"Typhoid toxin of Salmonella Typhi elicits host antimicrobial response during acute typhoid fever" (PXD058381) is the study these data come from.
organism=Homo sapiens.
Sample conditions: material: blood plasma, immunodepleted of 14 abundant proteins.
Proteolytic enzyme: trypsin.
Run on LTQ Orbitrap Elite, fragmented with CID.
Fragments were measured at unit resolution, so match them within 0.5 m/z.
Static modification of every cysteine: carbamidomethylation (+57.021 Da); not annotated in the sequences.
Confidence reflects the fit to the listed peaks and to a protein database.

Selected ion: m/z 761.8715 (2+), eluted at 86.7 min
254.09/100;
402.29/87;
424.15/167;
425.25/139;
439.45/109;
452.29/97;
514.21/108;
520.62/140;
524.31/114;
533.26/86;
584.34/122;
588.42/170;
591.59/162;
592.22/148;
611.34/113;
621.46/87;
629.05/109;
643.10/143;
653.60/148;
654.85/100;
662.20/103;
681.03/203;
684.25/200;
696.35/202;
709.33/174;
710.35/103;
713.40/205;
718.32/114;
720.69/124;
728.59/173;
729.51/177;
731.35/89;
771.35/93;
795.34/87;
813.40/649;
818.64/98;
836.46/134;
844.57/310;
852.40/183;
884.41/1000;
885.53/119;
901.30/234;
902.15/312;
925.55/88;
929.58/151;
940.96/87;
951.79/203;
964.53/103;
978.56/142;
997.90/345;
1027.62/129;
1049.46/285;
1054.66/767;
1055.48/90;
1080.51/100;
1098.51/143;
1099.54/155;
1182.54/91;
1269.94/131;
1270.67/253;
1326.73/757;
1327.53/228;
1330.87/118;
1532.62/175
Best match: PVGSQGLACEVSYR
Assignment confidence: high
Modified residues: only the fixed ones
Monoisotopic mass: 1521.7246 Da
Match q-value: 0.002
From protein: Complement component C8 beta chain (C8B, P07358)
Location: 526-539
Taxon: Homo sapiens
Peptide ends: one end was not made by the enzyme
Stretches of unproven order: S12-R14
Explained peaks:
254.09	b3
452.29	b5-NH3
524.31	y4
592.22	y10 2+
621.46	b7-H2O
653.60	y5
713.40	y13 2+
813.40	y6
852.40	b9-H2O
884.41	y7
885.53	y7 13C
997.90	y8
1054.66	y9
1055.48	y9 13C
1080.51	b11-H2O
1098.51	b11
1182.54	y10
1326.73	y12
1327.53	y12 13C